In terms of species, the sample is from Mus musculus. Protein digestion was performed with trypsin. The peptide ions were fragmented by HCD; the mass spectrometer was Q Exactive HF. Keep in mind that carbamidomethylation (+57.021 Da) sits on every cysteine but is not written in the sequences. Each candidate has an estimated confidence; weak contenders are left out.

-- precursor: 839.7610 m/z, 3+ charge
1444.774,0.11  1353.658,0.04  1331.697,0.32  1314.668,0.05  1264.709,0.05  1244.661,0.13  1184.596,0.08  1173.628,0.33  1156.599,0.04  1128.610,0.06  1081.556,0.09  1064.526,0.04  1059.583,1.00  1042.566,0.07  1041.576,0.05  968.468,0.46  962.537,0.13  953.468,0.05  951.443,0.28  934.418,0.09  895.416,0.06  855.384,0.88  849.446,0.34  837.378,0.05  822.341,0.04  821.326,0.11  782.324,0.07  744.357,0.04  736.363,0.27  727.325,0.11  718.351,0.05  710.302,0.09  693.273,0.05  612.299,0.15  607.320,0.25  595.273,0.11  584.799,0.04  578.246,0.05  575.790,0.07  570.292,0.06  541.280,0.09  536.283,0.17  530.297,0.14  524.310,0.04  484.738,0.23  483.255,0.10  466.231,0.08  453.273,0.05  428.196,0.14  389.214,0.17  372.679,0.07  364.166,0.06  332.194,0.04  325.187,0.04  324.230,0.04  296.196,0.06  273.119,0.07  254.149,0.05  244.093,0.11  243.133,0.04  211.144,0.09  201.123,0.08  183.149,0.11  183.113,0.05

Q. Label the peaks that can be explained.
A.
332.194 → y3 +NAK
389.214 → y4 +G
536.283 → y5 +F
607.320 → y6 +A
736.363 → y7 +E
849.446 → y8 +L
962.537 → y9 +L
1059.583 → y10 +P
530.297 → y10++
1173.628 → y11 +N
1244.661 → y12 +A
1042.566 → y19++
201.123 → y2-NH3
718.351 → y7-H2O
1041.576 → y10-H2O
1156.599 → y11-NH3
483.255 → b5-CH4SO
612.299 → b6-CH4SO
727.325 → b7-CH4SO
855.384 → b8-CH4SO
968.468 → b9-CH4SO
1081.556 → b10-CH4SO
324.230 → int. PLL
325.187 → int. NPL
453.273 → int. PLLE
524.310 → int. PLLEA

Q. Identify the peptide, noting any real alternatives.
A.
* M(ox)QGTLEDQIIQANPLLEAFGNAK (99%)

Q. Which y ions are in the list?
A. y3, y4, y5, y6, y7, y8, y9, y10, y11, y12 and y19.

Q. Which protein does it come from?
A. Myosin, heavy polypeptide 13, skeletal muscle (Myh13, B1AR69), residues 214 to 236.